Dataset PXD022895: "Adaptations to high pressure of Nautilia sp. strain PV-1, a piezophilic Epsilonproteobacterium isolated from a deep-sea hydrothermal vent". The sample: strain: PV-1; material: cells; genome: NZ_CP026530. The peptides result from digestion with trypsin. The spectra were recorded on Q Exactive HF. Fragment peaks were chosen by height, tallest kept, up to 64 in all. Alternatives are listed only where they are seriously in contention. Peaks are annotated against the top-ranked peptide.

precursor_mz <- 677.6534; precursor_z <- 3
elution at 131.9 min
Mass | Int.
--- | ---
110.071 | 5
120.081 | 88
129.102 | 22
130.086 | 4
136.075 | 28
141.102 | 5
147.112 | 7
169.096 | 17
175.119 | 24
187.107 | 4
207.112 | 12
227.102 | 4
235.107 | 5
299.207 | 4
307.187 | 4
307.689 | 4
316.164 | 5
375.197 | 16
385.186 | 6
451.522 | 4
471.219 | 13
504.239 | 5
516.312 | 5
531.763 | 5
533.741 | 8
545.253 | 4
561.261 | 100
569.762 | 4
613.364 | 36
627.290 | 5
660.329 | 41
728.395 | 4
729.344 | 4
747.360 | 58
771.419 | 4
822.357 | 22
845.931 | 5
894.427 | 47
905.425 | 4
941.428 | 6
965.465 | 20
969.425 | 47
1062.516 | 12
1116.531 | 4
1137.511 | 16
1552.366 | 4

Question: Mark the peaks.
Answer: y1 175.119, y3 375.197, y4 504.239, y5 561.261, y6 660.329, y7 747.360, y8 894.427, y9 965.465, y10 1062.516, y10^2+ 531.763, b4 545.253, b6 822.357, b7 969.425, b8^2+ 533.741, b9 1137.511, y7-H2O 729.344, b7-CH4SO 905.425, a7 941.428, int(PA-CO) 141.102, int(PA) 169.096, int(SV) 187.107, int(FS-CO) 207.112, int(FS) 235.107, int(FPA) 316.164, immonium H 110.071, immonium F 120.081, immonium Y 136.075

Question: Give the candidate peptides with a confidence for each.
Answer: FM[Oxidation]LHYNFPAFSVGEAER
P(correct): 0.99